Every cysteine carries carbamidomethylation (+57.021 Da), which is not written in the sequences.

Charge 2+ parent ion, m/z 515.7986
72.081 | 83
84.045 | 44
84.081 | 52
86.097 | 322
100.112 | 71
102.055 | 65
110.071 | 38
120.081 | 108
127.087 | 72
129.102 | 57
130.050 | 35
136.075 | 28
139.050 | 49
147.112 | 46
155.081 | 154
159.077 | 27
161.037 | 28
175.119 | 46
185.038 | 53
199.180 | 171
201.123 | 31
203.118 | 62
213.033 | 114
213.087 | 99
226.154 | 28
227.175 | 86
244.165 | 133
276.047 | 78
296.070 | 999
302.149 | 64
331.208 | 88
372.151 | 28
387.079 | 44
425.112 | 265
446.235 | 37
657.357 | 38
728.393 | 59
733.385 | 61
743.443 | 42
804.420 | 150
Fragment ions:
- y(1) +R, 175.12
- y(3) +GV, 331.21
- y(4) +N[Deamidated], 446.24
- y(7) +SSI, 733.39
- y(8) +A, 804.42
- b(2) +LL, 227.18
- a(2), 199.18
- imm(V), 72.08
- imm(L/I), 86.10
Putative peptide: LLASSIN[Deamidated]GVR 0.80
Observed mass: 1029.583 Da

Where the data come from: The sample was sourced from Mus musculus. Conditions of this sample: material: whole brain lysate immunoprecipitate; treatment: control IgG IP; extract: gel plug in-gel tryptic digest. For digestion, trypsin was used. These are HCD spectra acquired on Q Exactive Plus.